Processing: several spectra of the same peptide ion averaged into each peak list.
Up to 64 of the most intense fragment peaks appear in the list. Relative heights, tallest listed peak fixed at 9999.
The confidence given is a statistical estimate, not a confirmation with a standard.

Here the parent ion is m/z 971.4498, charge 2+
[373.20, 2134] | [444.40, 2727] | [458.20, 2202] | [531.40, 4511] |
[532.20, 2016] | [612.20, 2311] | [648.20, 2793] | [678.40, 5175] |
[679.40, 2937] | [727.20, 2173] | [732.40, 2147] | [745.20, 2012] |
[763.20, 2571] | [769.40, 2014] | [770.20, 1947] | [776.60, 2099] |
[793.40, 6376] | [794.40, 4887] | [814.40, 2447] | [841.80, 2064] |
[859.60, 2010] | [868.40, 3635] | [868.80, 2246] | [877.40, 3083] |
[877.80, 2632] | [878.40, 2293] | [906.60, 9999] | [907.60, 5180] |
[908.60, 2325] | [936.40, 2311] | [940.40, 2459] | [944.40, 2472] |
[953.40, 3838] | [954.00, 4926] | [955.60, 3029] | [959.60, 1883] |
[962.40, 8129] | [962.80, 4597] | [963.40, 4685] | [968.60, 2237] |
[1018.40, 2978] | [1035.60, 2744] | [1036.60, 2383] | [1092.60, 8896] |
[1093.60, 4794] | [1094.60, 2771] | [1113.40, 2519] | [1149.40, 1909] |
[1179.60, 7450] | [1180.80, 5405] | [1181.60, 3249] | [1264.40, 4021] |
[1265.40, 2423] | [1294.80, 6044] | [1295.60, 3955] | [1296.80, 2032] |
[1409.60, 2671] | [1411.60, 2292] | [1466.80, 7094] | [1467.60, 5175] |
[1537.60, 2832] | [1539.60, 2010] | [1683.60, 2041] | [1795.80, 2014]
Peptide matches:
#1 TSTDAGDDSGELDFSALLK: 99%
Modifications: none | Formula: C81H128N20O35 | Bond coverage: 15 of 18 | Stretches of unproven order: T1-S2, T3-D4
Fragment assignments: y3 (373.20), y4 (444.40), y5 (531.40), y6 (678.40), y7 (793.40), y8 (906.60), y9 (1035.60), y10 (1092.60), y11 (1179.60), y12 (1294.80), y13 (1409.60), y14 (1466.80), y15 (1537.60), y15++ (769.40), y17++ (877.40), b7 (648.20), b8 (763.20), b12 (1149.40), b13 (1264.40), b14 (1411.60), b18 (1795.80), b5-H2O (458.20), b8-H2O (745.20), b11-H2O (1018.40), precursor-H2O++ (962.40), y6 M+1 (679.40), y8 M+1 (907.60), y10 M+1 (1093.60), b13 M+1 (1265.40)

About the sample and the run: Organism: Danio rerio. How were the ions fragmented? By CID. The fragment scans are low resolution (about ±0.5 m/z).